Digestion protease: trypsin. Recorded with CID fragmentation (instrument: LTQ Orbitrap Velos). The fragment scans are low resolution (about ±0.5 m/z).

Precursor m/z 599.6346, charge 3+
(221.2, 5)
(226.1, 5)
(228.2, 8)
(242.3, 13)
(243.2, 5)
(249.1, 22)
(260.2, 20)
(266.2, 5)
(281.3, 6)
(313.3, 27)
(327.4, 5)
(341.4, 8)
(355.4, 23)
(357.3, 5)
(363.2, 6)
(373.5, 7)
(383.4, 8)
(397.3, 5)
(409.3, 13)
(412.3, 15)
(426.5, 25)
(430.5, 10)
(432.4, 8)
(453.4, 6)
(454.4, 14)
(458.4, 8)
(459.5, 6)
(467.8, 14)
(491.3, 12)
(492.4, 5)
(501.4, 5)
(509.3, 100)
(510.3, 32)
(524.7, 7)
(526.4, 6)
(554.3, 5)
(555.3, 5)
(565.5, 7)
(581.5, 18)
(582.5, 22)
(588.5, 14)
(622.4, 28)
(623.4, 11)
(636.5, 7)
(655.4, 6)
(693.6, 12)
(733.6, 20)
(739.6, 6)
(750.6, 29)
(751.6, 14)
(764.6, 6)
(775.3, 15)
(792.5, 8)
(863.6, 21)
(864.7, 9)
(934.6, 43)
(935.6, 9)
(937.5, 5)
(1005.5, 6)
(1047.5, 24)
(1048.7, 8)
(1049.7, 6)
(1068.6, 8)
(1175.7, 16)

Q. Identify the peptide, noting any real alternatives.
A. [-17.0265]-QHYNEHAAIQIPQHK
Confidence in the match: 0.99
Next best: nothing close

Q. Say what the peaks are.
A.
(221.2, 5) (a2)
(226.1, 5) (?)
(228.2, 8) (?)
(242.3, 13) (?)
(243.2, 5) (?)
(249.1, 22) (b2)
(260.2, 20) (?)
(266.2, 5) (y2-H2O)
(281.3, 6) (?)
(313.3, 27) (?)
(327.4, 5) (?)
(341.4, 8) (?)
(355.4, 23) (?)
(357.3, 5) (?)
(363.2, 6) (?)
(373.5, 7) (?)
(383.4, 8) (?)
(397.3, 5) (?)
(409.3, 13) (?)
(412.3, 15) (y3)
(426.5, 25) (?)
(430.5, 10) (b11 3+)
(432.4, 8) (b7 2+ or y7 2+)
(453.4, 6) (?)
(454.4, 14) (?)
(458.4, 8) (?)
(459.5, 6) (?)
(467.8, 14) (y8 2+ or b8 2+)
(491.3, 12) (y4-H2O)
(492.4, 5) (y4-H2O 13C)
(501.4, 5) (?)
(509.3, 100) (y4)
(510.3, 32) (y4 13C)
(524.7, 7) (?)
(526.4, 6) (b4)
(554.3, 5) (?)
(555.3, 5) (?)
(565.5, 7) (?)
(581.5, 18) (?)
(582.5, 22) (?)
(588.5, 14) (b10 2+)
(622.4, 28) (y5)
(623.4, 11) (y5 13C)
(636.5, 7) (?)
(655.4, 6) (b5)
(693.6, 12) (y12 2+ or b12 2+)
(733.6, 20) (?)
(739.6, 6) (?)
(750.6, 29) (y6)
(751.6, 14) (y6 13C)
(764.6, 6) (?)
(775.3, 15) (b6-NH3 or y13 2+)
(792.5, 8) (b6)
(863.6, 21) (y7)
(864.7, 9) (y7 13C)
(934.6, 43) (y8)
(935.6, 9) (y8 13C)
(937.5, 5) (?)
(1005.5, 6) (y9)
(1047.5, 24) (b9)
(1048.7, 8) (b9 13C)
(1049.7, 6) (?)
(1068.6, 8) (?)
(1175.7, 16) (b10)

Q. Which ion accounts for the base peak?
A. It is y4 at m/z 509.3: the last 4 residues (PQHK), charge 1+.

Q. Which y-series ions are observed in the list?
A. y3, y4, y5, y6, y7, y8 and y9.